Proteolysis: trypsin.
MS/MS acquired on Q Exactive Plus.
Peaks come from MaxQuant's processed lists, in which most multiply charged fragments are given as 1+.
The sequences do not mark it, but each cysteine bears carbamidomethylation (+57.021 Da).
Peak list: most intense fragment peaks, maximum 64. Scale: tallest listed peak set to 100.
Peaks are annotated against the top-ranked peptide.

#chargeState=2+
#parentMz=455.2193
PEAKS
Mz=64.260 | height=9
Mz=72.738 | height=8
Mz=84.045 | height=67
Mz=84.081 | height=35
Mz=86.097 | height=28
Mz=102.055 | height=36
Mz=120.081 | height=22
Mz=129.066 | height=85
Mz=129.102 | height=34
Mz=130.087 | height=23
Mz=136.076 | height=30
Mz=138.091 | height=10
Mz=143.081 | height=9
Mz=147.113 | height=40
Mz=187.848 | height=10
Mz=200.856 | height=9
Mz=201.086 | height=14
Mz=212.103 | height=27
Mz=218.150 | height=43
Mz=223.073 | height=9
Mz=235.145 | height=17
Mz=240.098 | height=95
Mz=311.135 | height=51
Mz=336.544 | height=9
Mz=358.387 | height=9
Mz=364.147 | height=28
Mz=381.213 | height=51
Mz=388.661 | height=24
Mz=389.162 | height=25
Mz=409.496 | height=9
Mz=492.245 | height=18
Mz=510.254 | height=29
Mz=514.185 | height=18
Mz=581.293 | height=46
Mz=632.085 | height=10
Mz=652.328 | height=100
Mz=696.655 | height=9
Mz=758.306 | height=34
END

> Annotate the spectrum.
m/z 84.045: imm E-H2O
m/z 84.081: imm K-NH3
m/z 102.055: a1
m/z 129.102: y1-H2O
m/z 130.087: y1-NH3
m/z 136.076: imm Y
m/z 143.081: internal AA
m/z 147.113: y1
m/z 201.086: internal AE
m/z 218.150: y2
m/z 240.098: b2-H2O
m/z 311.135: b3-H2O
m/z 364.147: internal AEY
m/z 381.213: y3
m/z 492.245: y4-H2O
m/z 510.254: y4
m/z 581.293: y5
m/z 652.328: y6

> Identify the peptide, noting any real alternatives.
1. EQAAEYAK (confidence 99%)

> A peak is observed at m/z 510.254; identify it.
Ion: y4. m/z: 510.254. Corresponds to the last 4 residues (EYAK), charge 1+.

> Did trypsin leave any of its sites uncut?
No missed cleavages.